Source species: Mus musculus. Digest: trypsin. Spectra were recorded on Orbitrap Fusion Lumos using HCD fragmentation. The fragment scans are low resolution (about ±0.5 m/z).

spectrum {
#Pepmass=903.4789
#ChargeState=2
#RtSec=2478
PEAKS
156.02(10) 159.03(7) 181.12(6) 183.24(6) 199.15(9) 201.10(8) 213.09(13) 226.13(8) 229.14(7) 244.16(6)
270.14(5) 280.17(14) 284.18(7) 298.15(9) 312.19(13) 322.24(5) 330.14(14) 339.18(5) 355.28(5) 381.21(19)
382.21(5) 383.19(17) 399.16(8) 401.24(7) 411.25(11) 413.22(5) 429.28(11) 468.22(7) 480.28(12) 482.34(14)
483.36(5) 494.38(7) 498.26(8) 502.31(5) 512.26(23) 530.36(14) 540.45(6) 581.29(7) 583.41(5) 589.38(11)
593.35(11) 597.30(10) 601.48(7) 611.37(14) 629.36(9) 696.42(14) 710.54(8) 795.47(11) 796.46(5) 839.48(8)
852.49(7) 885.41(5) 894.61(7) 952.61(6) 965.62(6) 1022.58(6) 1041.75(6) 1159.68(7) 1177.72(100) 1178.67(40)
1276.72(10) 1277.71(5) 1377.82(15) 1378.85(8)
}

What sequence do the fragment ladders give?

From precursor m/z 903.4789 and charge 2+, the neutral mass comes to 1804.943 Da.

Start at 19.018 (water plus a proton) and follow the y series from the C-terminus:
y1 156.02: +137.00 = H
y2 213.09: +57.07 = G
y4 383.19: +170.10 = perhaps A + V, or G + L/I (order unknown)
y5 482.34: +99.15 = V
y6 597.30: +114.96 = D
y7 710.54: +113.24 = L/I
y8 839.48: +128.94 = E
y9 952.61: +113.13 = L/I
y11 1177.72: +225.11 = perhaps K/Q + P (order unknown)
y12 1276.72: +99.00 = V
y13 1377.82: +101.10 = T
Mass difference, last y ion to MH+: 428.13 = residues left unassigned

Take a proton (1.007) as the start and read the b series from the N-terminus:
b2 229.14: +228.13 = perhaps D + L/I, or E + V, or M + P, or N + N (order unknown)
b3 330.14: +101.00 = T
b4 429.28: +99.14 = V
b5 530.36: +101.08 = T
b6 629.36: +99.00 = V

Putting the steps together: {228.13}TVTV{225.11}LELDV{170.10}GH. This is not a full sequence. Mass does not tell L from I, so L stands for either.

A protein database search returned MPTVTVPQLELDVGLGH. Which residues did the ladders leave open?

228.13 = MP (calculated 228.093)
225.11 = PQ (calculated 225.111)
170.10 = GL (calculated 170.106)
Its calculated mass is 1804.939 Da, and the precursor gives 1804.943.

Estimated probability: 0.99
Labelled peaks: [(156.02, "y1"), (201.10, "a2"), (213.09, "y2"), (229.14, "b2"), (312.19, "b3-H2O"), (330.14, "b3"), (383.19, "y4"), (401.24, "a4"), (411.25, "b4-H2O"), (429.28, "b4"), (482.34, "y5"), (483.36, "y5 isotope"), (502.31, "a5"), (512.26, "b5-H2O"), (530.36, "b5"), (589.38, "y11 2+"), (597.30, "y6"), (601.48, "a6"), (611.37, "b6-H2O"), (629.36, "b6"), (710.54, "y7"), (839.48, "y8"), (894.61, "precursor-H2O 2+"), (952.61, "y9"), (1159.68, "y11-H2O"), (1177.72, "y11"), (1178.67, "y11 isotope"), (1276.72, "y12"), (1277.71, "y12 isotope"), (1377.82, "y13"), (1378.85, "y13 isotope")]